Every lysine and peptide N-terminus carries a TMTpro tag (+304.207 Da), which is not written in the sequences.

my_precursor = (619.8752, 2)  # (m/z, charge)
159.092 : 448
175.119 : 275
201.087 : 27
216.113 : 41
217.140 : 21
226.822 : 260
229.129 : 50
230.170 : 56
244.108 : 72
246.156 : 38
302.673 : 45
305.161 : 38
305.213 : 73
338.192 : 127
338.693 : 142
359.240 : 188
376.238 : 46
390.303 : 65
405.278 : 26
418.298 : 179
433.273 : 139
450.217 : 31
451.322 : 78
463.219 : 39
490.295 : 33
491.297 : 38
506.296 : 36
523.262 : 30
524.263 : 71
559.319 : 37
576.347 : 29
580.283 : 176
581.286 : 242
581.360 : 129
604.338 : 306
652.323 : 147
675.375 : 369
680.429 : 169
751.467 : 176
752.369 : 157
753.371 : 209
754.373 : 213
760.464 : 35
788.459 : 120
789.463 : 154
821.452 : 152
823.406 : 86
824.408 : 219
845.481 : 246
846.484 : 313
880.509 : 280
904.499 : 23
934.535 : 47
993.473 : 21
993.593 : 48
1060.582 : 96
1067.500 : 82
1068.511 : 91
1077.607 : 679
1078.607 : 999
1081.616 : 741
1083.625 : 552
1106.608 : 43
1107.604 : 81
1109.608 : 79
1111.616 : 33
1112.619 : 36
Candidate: LYVAEIAR (high)
Modifications: only the fixed ones
Theoretical neutral mass: 1237.7355 Da
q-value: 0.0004
From protein: L-sorbosone dehydrogenase (sndH, Q6MP75)
Residues: 93-100
Organism: Bdellovibrio bacteriovorus
Identified fragments: 175.119 -> y1 | 246.156 -> y2 | 359.240 -> y3 | 559.319 -> y5 | 821.452 -> y7 | 418.298 -> b1 | 581.360 -> b2 | 680.429 -> b3 | 751.467 -> b4 | 880.509 -> b5 | 993.593 -> b6 | 229.129 -> y2-NH3 | 390.303 -> a1 | 305.213 -> cleaved tag
Likely also present: QGNALGWATAGGSGFR/3 at m/z 618.66, with 490.295 -> b2 | 523.262 -> y5 | 580.283 -> y6 | 604.338 -> b3 | 675.375 -> b4 | 752.369 -> y8 | 788.459 -> b5 | 823.406 -> y9 | 845.481 -> b6

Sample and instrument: Source organism: Bdellovibrio bacteriovorus HD100. Sample conditions: strain: HD100 and K-12 MG1655; material: cell pellet; genotype: wild type; medium: Ca/HEPES buffer. The digesting enzyme was trypsin. The mass spectrometer used for acquisition was Orbitrap Fusion Lumos.